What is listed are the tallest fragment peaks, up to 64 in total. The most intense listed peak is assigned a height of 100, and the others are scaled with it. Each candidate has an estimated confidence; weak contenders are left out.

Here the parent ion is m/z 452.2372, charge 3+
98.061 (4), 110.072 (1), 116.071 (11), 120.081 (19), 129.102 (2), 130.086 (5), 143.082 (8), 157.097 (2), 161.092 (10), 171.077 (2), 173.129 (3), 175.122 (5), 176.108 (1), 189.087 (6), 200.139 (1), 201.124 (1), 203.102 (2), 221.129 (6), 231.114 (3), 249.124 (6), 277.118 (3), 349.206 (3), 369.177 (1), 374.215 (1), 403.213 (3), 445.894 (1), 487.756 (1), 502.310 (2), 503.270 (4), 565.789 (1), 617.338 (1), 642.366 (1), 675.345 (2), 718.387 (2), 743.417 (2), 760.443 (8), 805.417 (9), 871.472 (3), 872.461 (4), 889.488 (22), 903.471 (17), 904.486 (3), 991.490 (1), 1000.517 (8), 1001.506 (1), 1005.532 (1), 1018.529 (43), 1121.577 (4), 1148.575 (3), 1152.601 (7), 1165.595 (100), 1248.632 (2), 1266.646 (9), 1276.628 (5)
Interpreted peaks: 175.122 -> y1 +R, 374.215 -> y3 +AQ, 502.310 -> y4 +K, 617.338 -> y5 +D, 718.387 -> y6 +T, 805.417 -> y7 +S, 403.213 -> y7++, 904.486 -> y8 +V, 1005.532 -> y9 +T, 503.270 -> y9++, 1152.601 -> y10 +F, 203.102 -> b2 +TT, 120.081 -> immonium F
Match: TTFTVSTDKAQR
Assignment confidence: 99%
Precursor mass error: +0.7 ppm
Intensity explained: 16%
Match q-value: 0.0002
Protein: 3 beta-hydroxysteroid dehydrogenase type 7 (HSD3B7, Q9H2F3)
Organism: Homo sapiens
Measured neutral mass: 1353.690 Da
Another precursor seems to contribute: STFEETNRTLR (3+, m/z 451.90): 189.087 -> b2, 760.443 -> y6, 889.488 -> y7, 1018.529 -> y8, 1165.595 -> y9, 1266.646 -> y10

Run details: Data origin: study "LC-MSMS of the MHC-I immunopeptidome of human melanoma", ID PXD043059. This one is from Homo sapiens. Sample conditions: extract: MHC class I immunoprecipitated peptides. Protease digestion: not performed. Instrument used: orbitrap.